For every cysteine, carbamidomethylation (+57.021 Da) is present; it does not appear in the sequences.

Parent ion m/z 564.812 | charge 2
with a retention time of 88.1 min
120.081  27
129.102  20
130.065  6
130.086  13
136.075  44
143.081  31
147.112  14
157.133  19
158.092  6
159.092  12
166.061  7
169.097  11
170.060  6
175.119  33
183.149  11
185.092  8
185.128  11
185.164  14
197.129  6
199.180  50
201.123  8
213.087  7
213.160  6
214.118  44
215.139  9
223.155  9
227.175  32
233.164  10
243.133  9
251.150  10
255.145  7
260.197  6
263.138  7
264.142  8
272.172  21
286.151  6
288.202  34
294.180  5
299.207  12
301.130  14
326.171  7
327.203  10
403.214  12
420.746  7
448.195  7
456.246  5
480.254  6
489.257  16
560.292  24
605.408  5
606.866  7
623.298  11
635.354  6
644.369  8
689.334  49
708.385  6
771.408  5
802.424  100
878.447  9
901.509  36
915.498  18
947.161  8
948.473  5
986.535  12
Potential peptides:
1) AAAILEAWQR | secure
Mods: none
Calculated monoisotopic mass: 1127.6087 Da
Backbone bonds with an ion: 7 of 9
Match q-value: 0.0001
Protein match: Protein patched homolog 1 (PTCH1, Q13635)
Organism: Homo sapiens
Precursor neutral mass: 1127.609 Da
Interpreted peaks: [(175.119, "y1"), (489.257, "y3"), (560.292, "y4"), (689.334, "y5"), (802.424, "y6"), (915.498, "y7"), (986.535, "y8"), (143.081, "b2"), (214.118, "b3"), (327.203, "b4"), (158.092, "y1-NH3"), (286.151, "y2-NH3"), (299.207, "a4"), (159.092, "Imm-W")]

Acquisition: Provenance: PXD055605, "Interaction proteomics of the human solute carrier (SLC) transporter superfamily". Source species: Homo sapiens. Recorded for this sample: strain: HEK 293 Jump In T-REx; material: cells; genotype: overexpression of strep-HA-tagged SLC15A3; treatment: doxycycline induction; dose: 1 µg/mL doxycycline; time: 24 h induction; medium: high-glucose DMEM with 10% FBS; extract: StrepTactin affinity purification. Proteins were digested with trypsin. Acquisition details: instrument Q Exactive, fragmentation HCD.